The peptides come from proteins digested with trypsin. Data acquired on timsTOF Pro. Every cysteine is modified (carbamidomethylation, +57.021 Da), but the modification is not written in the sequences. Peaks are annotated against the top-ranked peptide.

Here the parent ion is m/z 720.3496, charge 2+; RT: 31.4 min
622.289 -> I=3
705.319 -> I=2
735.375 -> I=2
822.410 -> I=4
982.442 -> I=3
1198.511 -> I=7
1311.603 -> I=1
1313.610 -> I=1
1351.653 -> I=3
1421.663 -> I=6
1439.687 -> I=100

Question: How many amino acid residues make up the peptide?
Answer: 12 amino acid residues.

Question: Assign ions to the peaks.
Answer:
622.29	y5
735.38	y6
822.41	y7
982.44	y8
1198.51	y10
1311.60	y11
705.32	b6
1439.69	precursor

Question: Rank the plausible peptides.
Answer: KLSECSISSWSR
Match probability: 99%
Could also be: nothing close

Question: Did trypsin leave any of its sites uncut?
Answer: It contains 1, located after K1.

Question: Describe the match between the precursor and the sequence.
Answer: With a calculated m/z of 720.3510, the error comes to -2.0 ppm.